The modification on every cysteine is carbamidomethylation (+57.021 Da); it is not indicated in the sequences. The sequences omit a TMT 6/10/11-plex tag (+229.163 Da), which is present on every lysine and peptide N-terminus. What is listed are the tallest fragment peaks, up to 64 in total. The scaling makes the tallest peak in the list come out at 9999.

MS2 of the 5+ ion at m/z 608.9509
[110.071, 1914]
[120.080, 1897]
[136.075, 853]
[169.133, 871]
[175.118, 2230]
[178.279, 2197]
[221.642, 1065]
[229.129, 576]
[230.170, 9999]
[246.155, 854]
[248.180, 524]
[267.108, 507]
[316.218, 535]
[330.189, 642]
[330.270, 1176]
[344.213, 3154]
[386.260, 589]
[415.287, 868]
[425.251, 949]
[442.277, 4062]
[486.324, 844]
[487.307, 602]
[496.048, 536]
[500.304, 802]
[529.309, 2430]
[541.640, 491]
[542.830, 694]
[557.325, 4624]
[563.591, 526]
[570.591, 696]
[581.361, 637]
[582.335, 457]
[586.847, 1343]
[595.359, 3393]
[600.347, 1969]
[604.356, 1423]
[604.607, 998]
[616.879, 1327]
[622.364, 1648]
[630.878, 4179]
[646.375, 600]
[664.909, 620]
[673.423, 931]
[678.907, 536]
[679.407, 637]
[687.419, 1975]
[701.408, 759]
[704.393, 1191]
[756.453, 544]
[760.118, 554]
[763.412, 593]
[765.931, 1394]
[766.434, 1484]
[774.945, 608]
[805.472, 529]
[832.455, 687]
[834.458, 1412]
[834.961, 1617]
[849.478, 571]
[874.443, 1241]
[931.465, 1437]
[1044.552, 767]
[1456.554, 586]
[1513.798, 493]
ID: NVNFQKAIHEKLGQ[-17.0265]YASPVAR (confidence 75%)
Annotation: 110.071 = imm(H), 120.080 = imm(F), 136.075 = imm(Y), 175.118 = y1, 221.642 = y4++, 229.129 = y2-NH3, 230.170 = tag ion, 246.155 = y2, 267.108 = int(HE), 316.218 = a1, 344.213 = b1, 415.287 = a2, 425.251 = y4-NH3, 442.277 = y4, 486.324 = int(QK), 487.307 = int(EK), 529.309 = y5, 557.325 = b3, 582.335 = y6-H2O, 586.847 = b6-NH3++, 595.359 = b6++, 600.347 = y6, 622.364 = b7-NH3++, 630.878 = b7++, 678.907 = b8-NH3++, 679.407 = b8-NH3++ M+1, 687.419 = b8++, 701.408 = y11++, 704.393 = b4, 760.118 = b14+++, 763.412 = y7, 765.931 = y12++, 766.434 = y12++ M+1, 832.455 = b5, 834.458 = y13++, 834.961 = y13++ M+1, 874.443 = y8, 931.465 = y9, 1044.552 = y10

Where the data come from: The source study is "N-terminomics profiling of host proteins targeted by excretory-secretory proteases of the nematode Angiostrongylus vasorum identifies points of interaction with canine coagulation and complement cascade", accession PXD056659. The study's record names Canis lupus familiaris and Angiostrongylus vasorum. Recorded for this sample: material: serum; health: healthy; tmt channels: Angiostrongylus vasorum ESP-treated and PBS control, 5 dogs each; extract: post-polymer N-terminal peptides (TAILS). Digestion of the proteins employed trypsin. These are HCD spectra acquired on Orbitrap Fusion Lumos.